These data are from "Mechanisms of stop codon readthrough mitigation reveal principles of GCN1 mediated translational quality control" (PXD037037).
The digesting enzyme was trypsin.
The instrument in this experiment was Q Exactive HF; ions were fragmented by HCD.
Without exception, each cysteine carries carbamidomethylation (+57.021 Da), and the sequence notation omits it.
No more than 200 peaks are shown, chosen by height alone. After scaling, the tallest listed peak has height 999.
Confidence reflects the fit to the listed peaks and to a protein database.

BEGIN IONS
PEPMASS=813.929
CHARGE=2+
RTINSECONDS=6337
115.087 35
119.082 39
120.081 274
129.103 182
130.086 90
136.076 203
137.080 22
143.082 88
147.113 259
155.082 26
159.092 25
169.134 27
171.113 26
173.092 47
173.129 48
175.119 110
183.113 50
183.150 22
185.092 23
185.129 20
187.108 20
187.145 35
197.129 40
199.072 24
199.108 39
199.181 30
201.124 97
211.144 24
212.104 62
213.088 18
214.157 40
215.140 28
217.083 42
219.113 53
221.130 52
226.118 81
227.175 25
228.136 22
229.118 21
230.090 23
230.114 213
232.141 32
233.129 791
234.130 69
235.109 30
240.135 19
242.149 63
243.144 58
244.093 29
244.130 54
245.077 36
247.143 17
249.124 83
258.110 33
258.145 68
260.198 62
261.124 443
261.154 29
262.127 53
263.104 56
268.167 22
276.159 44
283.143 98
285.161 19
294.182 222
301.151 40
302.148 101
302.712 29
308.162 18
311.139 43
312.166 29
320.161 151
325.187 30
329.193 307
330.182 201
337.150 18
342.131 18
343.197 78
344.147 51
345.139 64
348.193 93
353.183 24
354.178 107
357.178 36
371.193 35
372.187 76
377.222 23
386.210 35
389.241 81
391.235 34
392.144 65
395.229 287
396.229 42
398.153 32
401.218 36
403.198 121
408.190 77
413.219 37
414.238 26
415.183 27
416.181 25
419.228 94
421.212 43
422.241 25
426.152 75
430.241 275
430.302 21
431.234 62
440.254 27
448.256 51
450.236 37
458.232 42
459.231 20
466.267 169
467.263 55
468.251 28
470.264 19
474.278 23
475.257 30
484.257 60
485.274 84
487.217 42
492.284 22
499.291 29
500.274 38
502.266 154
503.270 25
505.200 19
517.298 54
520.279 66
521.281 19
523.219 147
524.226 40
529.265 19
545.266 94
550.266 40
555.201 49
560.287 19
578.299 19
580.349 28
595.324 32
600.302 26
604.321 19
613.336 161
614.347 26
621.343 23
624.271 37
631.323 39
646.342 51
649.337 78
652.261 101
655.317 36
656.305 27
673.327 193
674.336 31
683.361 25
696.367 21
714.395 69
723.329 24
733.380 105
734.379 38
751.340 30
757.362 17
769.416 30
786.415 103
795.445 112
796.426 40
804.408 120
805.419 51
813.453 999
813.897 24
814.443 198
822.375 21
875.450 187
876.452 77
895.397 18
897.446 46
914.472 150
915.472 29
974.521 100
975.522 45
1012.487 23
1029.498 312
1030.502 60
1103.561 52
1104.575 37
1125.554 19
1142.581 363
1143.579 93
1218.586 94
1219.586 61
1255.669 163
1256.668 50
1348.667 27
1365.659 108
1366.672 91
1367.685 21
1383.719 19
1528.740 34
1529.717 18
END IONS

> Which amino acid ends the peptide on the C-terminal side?
Residue: arginine (R).

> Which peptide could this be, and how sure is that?
AATQLLDQIQDTPGR (99%)

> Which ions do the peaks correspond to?
  1142.581 y10
  1029.498 y9
  329.193 y3
  430.241 y4
  673.327 y6
  1255.669 y11
  914.472 y8
  175.119 y1
  354.178 b4-H2O
  786.415 y7
  283.143 int. ATQ-H2O
  545.266 y5
  1143.579 y10 isotope
  143.082 b2
  485.274 b5
  226.118 b3-H2O
  343.197 int. TQL
  372.187 b4
  345.139 int. QDT
  1030.502 y9 isotope
  467.263 b5-H2O
  244.130 b3
  1256.668 y11 isotope
  897.446 y8-NH3
  301.151 int. ATQ
  413.219 y4-NH3
  357.178 int. LDQ
  655.317 y6-H2O
  115.087 a2
  232.141 y2
  674.336 y6 isotope
  325.187 int. TQL-H2O
  312.166 y3-NH3
  915.472 y8 isotope
  580.349 b6-H2O
  468.251 b5-NH3
  656.305 y6-NH3
  414.238 int. ATQL
  683.361 y12-H2O++
  1383.719 y12
  1125.554 y10-NH3
  470.264 int. QLLD

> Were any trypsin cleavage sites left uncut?
Zero.

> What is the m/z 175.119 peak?
m/z 175.119 is labelled y1, which refers to the last residue (R), charge 1+.

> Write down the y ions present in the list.
y1, y2, y3, y4, y5, y6, y7, y8, y9, y10, y11 and y12.